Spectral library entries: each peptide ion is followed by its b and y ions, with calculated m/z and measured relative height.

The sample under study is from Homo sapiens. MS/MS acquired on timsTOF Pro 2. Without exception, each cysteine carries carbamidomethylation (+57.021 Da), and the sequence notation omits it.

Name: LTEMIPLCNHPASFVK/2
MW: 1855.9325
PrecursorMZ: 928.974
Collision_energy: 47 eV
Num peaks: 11
344.182 78 b3
475.222 50 b4
480.282 100 y4
588.306 49 b5
648.372 61 y6
785.430 40 y7
899.473 52 y8
958.474 28 b8
1059.504 36 y9
1172.588 34 y10
1269.641 67 y11

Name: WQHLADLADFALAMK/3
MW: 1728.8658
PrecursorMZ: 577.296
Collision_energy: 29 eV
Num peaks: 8
533.312 100 y5
565.288 71 b4
680.380 73 y6
751.352 45 b6
795.407 56 y7
864.436 58 b7
935.473 26 b8
1197.569 24 b10

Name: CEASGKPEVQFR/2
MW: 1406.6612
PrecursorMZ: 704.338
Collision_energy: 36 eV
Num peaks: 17
290.081 31 b2
322.187 23 y2
361.118 82 b3
448.150 17 b4
450.246 18 y3
505.171 21 b5
549.314 39 y4
633.266 27 b6
678.357 24 y5
730.319 18 b7
775.410 100 y6
903.505 20 y7
958.430 20 b9
960.526 50 y8
1047.558 50 y9
1086.488 20 b10
1118.595 24 y10

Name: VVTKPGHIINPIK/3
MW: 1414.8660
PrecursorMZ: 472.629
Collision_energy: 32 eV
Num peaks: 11
417.763 45 y7++
471.293 100 y4
494.801 29 y9++
584.377 36 y5
658.906 35 y12++
697.461 5 y6
719.420 64 b7
832.504 42 b8
834.520 33 y7
891.541 48 y8
988.594 64 y9

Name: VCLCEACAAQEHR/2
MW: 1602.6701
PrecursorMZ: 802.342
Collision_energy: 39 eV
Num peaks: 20
260.106 68 b2
312.178 87 y2
373.190 51 b3
441.220 54 y3
533.221 33 b4
569.279 44 y4
640.316 100 y5
662.264 31 b5
711.353 35 y6
733.301 16 b6
871.384 46 y7
893.331 31 b7
942.421 48 y8
964.369 46 b8
1035.406 16 b9
1071.464 34 y9
1163.464 16 b10
1231.494 33 y10
1292.507 14 b11
1344.578 31 y11

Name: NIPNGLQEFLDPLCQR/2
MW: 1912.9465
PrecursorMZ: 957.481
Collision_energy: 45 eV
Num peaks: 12
303.178 4 y2
463.208 42 y3
496.251 30 b5
609.336 40 b6
673.345 40 y5
737.394 60 b7
788.372 100 y6
901.456 64 y7
1048.524 33 y8
1126.589 33 b10
1177.567 30 y9
1305.626 33 y10

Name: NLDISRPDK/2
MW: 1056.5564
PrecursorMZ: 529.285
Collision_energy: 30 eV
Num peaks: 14
228.134 5 b2
262.140 3 y2
343.161 12 b3
359.193 6 y3
456.245 4 b4
515.294 13 y4
543.277 2 b5
602.326 37 y5
699.378 7 b6
715.410 44 y6
796.431 2 b7
830.437 100 y7
911.458 2 b8
943.521 9 y8

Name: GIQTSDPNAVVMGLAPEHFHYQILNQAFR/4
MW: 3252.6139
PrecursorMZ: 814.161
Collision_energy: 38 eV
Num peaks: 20
400.219 55 b4
521.283 76 y4
635.326 89 y5
645.341 85 y10++
718.875 17 y11++
748.410 62 y6
861.494 50 y7
884.411 44 b9
900.452 94 y14++
935.971 49 y15++
983.479 100 b10
989.553 39 y8
992.513 33 y16++
1021.024 48 y17++
1086.544 67 y18++
1136.078 90 y19++
1152.616 39 y9
1185.612 93 y20++
1278.152 91 y22++
1289.675 78 y10

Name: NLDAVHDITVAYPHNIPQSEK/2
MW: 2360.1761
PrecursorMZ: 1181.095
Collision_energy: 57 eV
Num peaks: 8
414.198 85 b4
513.267 100 b5
588.299 76 y5
650.326 19 b6
765.353 46 b7
878.437 38 b8
1049.537 46 y9
1312.653 17 b12

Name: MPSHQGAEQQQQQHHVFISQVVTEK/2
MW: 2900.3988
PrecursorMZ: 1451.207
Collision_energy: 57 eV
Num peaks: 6
575.340 25 y5
581.250 100 b5
790.430 38 y7
903.515 65 y8
1050.583 74 y9
1286.710 57 y11